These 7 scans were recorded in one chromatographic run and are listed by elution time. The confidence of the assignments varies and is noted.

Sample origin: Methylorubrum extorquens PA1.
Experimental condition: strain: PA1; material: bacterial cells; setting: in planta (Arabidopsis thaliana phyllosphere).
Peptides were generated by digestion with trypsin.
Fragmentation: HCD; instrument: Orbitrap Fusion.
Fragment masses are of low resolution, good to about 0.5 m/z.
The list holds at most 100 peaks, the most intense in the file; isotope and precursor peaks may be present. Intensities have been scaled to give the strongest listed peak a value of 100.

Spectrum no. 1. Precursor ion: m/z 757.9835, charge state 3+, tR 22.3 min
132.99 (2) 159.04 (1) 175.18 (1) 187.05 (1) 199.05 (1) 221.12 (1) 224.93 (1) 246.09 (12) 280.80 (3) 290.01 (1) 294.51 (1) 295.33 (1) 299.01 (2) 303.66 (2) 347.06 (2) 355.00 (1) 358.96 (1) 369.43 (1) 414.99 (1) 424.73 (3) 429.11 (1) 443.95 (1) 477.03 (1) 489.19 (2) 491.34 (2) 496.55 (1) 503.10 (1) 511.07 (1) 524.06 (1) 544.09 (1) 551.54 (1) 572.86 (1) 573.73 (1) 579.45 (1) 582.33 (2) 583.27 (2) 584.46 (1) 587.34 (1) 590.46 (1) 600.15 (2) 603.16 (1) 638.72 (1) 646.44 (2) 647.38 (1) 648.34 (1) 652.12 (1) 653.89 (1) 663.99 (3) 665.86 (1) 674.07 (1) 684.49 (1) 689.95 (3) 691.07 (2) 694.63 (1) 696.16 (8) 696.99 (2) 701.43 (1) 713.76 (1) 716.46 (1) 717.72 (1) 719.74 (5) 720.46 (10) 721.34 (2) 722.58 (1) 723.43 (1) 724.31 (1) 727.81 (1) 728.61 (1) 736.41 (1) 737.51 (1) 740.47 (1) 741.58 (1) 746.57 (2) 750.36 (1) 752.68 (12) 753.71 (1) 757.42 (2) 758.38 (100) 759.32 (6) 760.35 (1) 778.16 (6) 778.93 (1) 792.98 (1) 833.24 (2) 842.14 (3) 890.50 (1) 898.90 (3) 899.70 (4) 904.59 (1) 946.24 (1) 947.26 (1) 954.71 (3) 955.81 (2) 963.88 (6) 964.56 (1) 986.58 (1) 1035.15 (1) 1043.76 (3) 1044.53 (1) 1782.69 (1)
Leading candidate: DAC[Carbamidomethyl]ENKDIYGEEGQGN[Deamidated]C[Carbamidomethyl]RR (prob. 98%)
Monoisotopic mass: 2270.9281 Da
Ion assignments:
| m/z | ion |
|---|---|
| 246.09 | y_3^2 |
| 720.46 | y_12^2 |
| 696.16 | y_17^3 |
| 778.16 | y_13^2 |
| 963.88 | y_16^2 |
| 719.74 | y_18^3 |
| 842.14 | y_14^2 |
| 663.99 | y_11^2 |
| 424.73 | y_7^2 |
| 1043.76 | y_17^2 |
| 898.90 | y_15^2 |
| 489.19 | y_8^2 |
| 303.66 | y_4^2 |
| 491.34 | y_3 |
| 833.24 | b_7 |
| 347.06 | b_3 |
| 582.33 | y_10^2 |
| 946.24 | b_8 |
| 187.05 | b_2 |
| 159.04 | a_2 |
| 947.26 | b_8 M+1 |
| 175.18 | y_1 |

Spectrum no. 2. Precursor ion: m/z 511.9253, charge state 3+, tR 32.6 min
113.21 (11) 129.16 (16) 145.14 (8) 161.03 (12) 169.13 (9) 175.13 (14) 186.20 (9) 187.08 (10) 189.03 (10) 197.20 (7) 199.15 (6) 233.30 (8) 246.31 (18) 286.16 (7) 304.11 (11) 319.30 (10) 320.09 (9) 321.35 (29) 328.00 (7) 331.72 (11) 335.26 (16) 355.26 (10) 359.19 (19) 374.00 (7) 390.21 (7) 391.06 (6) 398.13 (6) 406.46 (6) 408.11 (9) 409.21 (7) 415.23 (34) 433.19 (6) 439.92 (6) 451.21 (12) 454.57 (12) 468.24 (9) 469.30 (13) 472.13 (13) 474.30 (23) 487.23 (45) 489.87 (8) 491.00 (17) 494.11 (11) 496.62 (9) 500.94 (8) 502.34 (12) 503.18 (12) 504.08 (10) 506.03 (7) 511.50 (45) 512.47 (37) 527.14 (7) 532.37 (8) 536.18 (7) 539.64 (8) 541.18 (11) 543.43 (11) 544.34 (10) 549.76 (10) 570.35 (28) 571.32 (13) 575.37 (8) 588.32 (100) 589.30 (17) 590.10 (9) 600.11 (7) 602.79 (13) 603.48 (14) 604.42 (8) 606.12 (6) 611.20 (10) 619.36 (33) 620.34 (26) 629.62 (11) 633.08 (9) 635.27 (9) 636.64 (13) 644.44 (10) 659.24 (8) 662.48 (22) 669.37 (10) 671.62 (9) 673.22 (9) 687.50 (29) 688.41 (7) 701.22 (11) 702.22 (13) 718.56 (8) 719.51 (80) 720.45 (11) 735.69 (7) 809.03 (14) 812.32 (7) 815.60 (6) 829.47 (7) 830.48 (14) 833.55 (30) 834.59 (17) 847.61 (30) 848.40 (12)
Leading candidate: no reliable match

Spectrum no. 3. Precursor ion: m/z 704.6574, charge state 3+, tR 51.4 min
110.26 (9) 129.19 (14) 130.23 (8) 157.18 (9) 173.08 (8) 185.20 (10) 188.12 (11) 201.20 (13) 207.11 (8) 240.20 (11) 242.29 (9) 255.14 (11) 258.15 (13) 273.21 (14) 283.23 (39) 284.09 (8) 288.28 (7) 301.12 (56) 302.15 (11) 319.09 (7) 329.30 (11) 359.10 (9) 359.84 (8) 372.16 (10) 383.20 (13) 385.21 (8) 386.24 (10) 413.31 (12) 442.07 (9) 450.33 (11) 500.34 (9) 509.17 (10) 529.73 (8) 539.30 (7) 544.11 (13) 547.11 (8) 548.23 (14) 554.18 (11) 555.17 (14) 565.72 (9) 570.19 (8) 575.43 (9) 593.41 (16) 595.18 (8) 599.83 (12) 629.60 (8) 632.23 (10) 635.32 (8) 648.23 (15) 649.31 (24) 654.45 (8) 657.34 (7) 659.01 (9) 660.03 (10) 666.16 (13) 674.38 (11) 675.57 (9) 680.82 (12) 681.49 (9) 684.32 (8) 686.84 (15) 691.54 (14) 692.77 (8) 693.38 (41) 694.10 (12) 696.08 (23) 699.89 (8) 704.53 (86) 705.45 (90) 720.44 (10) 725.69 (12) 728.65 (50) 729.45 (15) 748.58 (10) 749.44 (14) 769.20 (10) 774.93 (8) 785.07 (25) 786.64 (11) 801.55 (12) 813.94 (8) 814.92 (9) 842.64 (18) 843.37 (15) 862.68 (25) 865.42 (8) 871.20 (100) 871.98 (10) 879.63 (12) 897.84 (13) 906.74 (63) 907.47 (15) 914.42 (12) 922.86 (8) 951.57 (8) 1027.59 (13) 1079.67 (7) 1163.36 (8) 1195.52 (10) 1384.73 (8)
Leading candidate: [Carbamyl]-GSLAGDLAAQGEHNSDGDVQK (prob. 85%) / other (prob. 15%)
Monoisotopic mass: 2110.9516 Da
Ion assignments:
| m/z | ion |
|---|---|
| 871.20 | y_17^2 |
| 906.74 | y_18^2 |
| 301.12 | b_3 |
| 728.65 | b_8 or y_14^2 |
| 283.23 | b_3-18 |
| 785.07 | y_15^2 |
| 862.68 | y_8 |
| 842.64 | y_16^2 |
| 593.41 | y_11^2 |
| 188.12 | b_2 or y_3^2 |
| 748.58 | y_7 |
| 110.26 | Imm-H |
| 1384.73 | y_13 |
| 629.60 | a_7 |

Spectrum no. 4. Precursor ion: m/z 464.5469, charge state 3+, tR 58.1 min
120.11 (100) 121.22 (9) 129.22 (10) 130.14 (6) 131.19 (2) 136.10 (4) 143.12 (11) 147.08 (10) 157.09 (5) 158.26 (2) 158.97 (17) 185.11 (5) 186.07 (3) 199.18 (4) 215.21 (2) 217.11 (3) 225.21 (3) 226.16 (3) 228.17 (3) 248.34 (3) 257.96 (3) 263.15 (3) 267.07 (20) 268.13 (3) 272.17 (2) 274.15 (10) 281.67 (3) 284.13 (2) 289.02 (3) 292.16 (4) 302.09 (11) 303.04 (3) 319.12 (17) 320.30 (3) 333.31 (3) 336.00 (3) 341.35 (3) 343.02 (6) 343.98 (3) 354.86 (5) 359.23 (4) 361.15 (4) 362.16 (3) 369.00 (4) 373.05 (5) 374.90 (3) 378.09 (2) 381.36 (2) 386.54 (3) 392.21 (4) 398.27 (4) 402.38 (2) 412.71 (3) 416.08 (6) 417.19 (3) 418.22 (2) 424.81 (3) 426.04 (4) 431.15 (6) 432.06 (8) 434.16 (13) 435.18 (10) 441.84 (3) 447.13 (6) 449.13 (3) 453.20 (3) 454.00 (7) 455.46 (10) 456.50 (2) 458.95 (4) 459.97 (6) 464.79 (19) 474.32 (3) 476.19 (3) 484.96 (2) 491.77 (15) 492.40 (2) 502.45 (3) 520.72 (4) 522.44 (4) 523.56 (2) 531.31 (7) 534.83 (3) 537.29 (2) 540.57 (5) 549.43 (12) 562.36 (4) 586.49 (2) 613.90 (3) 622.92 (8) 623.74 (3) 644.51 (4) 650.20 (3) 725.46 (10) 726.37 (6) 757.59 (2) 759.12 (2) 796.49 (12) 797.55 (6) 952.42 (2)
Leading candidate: FFDWAYKN[Deamidated]GDK (prob. 90%)
Monoisotopic mass: 1390.6194 Da
Ion assignments:
| m/z | ion |
|---|---|
| 120.11 | Imm-F |
| 267.07 | a_2 |
| 158.97 | Imm-W |
| 319.12 | y_3 |
| 491.77 | y_8^2 |
| 434.16 | y_4 |
| 549.43 | y_9^2 |
| 796.49 | y_7 |
| 302.09 | y_3-17 |
| 725.46 | y_6 |
| 147.08 | y_1 |
| 622.92 | y_10^2 |
| 797.55 | y_7 M+1 |
| 726.37 | y_6 M+1 |
| 136.10 | Imm-Y |
| 562.36 | y_5 |
| 281.67 | y_5^2 |

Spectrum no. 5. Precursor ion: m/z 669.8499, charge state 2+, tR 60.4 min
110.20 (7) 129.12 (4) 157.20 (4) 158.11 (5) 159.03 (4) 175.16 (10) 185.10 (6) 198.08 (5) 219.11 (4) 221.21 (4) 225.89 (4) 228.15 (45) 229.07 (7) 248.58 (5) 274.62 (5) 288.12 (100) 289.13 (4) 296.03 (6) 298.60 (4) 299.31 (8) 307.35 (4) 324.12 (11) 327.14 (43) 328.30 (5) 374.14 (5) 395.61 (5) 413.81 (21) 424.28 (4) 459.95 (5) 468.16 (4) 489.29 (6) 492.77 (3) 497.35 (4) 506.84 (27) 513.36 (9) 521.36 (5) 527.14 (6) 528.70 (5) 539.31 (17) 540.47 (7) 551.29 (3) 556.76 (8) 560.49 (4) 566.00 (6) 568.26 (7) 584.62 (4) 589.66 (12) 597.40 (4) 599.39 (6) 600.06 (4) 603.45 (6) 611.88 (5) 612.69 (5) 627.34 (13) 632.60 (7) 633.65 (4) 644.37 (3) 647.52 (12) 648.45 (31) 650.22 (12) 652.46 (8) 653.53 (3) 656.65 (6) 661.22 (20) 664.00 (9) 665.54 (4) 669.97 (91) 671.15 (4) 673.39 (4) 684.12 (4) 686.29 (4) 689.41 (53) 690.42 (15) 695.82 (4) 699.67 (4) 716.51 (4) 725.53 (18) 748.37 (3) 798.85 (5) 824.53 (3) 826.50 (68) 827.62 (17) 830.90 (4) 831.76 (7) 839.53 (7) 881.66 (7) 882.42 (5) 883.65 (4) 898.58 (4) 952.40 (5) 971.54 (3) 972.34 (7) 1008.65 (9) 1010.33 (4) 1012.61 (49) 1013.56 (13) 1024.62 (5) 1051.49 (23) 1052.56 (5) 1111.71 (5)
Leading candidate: [Carbamyl]-ALVWHGTQDIR (prob. 85%) / other (prob. 15%)
Monoisotopic mass: 1337.6840 Da
Ion assignments:
| m/z | ion |
|---|---|
| 288.12 | y_2 |
| 826.50 | y_7 |
| 689.41 | y_6 |
| 1012.61 | y_8 |
| 228.15 | b_2 |
| 327.14 | b_3 |
| 506.84 | y_8^2 |
| 1051.49 | b_9 |
| 413.81 | y_7^2 |
| 827.62 | y_7 M+1 |
| 690.42 | y_6 M+1 |
| 1013.56 | y_8 M+1 |
| 650.22 | b_5 |
| 175.16 | y_1 |
| 513.36 | b_4 |
| 556.76 | y_9^2 |
| 299.31 | a_3 |
| 110.20 | Imm-H |
| 1052.56 | b_9 M+1 |
| 158.11 | y_1-17 |
| 1111.71 | y_9 |

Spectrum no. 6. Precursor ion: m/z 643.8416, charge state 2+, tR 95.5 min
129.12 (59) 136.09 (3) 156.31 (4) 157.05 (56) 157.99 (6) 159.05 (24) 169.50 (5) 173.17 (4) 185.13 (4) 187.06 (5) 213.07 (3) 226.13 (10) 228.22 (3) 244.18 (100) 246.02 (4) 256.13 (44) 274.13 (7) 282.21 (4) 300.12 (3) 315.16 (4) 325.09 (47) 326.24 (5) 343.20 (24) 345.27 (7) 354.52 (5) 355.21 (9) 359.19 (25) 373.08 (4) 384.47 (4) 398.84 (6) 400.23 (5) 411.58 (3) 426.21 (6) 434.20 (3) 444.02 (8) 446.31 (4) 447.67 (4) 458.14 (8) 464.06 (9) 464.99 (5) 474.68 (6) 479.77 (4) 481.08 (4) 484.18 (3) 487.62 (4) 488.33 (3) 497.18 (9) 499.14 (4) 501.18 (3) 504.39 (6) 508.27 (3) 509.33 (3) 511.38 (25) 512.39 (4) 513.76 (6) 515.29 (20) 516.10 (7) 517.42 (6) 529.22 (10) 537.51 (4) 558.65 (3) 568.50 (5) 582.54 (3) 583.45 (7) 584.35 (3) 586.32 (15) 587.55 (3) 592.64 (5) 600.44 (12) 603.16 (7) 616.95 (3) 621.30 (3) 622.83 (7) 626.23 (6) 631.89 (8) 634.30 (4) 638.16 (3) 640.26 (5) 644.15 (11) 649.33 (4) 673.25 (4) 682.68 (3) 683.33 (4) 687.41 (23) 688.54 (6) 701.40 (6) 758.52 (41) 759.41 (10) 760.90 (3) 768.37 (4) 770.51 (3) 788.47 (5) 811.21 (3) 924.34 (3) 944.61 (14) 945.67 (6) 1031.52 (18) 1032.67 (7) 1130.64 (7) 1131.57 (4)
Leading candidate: [Carbamyl]-IVSWATAGVDPK (prob. 90%)
Monoisotopic mass: 1285.6667 Da
Ion assignments:
| m/z | ion |
|---|---|
| 244.18 | y_2 |
| 129.12 | a_1 |
| 157.05 | b_1 |
| 325.09 | b_3-18 |
| 256.13 | b_2 |
| 758.52 | y_8 |
| 511.38 | b_4-18 |
| 359.19 | y_3 |
| 343.20 | b_3 |
| 159.05 | Imm-W |
| 687.41 | y_7 |
| 515.29 | y_5 |
| 1031.52 | y_10 |
| 586.32 | y_6 |
| 944.61 | y_9 |
| 600.44 | b_5 |
| 529.22 | b_4 |
| 759.41 | y_8 M+1 |
| 226.13 | y_2-18 |
| 497.18 | y_5-18 |
| 458.14 | y_4 |
| 1032.67 | y_10 M+1 |
| 1130.64 | y_11 |
| 516.10 | y_5 M+1 |
| 701.40 | b_6 |
| 688.54 | y_7 M+1 |
| 945.67 | y_9 M+1 |
| 315.16 | a_3 |
| 1131.57 | y_11 M+1 |
| 683.33 | b_6-18 |
| 512.39 | b_4-18 M+1 |
| 228.22 | a_2 |

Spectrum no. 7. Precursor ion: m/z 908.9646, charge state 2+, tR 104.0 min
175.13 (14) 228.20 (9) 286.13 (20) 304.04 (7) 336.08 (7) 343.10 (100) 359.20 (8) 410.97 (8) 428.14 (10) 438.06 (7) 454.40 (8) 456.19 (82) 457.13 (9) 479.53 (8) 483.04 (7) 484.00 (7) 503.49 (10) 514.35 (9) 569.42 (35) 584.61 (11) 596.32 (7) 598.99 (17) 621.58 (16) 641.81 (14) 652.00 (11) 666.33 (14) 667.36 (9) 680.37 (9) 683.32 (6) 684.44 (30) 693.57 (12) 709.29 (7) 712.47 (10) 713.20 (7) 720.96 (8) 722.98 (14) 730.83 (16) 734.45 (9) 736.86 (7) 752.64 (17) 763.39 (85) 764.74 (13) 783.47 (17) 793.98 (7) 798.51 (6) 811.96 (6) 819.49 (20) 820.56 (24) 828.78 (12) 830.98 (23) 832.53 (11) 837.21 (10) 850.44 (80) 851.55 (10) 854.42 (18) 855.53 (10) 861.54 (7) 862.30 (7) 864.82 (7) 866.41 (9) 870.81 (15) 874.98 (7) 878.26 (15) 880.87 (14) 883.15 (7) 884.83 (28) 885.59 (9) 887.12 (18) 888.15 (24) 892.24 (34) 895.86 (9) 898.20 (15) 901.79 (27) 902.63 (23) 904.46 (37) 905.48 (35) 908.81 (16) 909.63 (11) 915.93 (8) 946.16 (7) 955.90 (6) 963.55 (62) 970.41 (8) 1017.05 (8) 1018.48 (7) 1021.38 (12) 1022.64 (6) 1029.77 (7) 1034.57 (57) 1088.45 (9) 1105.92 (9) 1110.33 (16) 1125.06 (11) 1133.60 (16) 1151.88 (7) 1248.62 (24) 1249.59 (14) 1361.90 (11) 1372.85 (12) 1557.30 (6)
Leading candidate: [Carbamyl]-GQGGLLDVALSPSFAADR (prob. 90%)
Monoisotopic mass: 1815.9115 Da
Ion assignments:
| m/z | ion |
|---|---|
| 343.10 | b_4 |
| 763.39 | y_7 |
| 456.19 | b_5 |
| 850.44 | y_8 |
| 963.55 | y_9 |
| 1034.57 | y_10 |
| 569.42 | b_6 |
| 684.44 | b_7 |
| 1248.62 | y_12 |
| 286.13 | b_3 |
| 854.42 | b_9 |
| 783.47 | b_8 |
| 1133.60 | y_11 |
| 175.13 | y_1 |
| 1249.59 | y_12 M+1 |
| 666.33 | y_6 or b_7-18 |
| 851.55 | y_8 M+1 |
| 855.53 | b_9 M+1 |
| 457.13 | b_5 M+1 |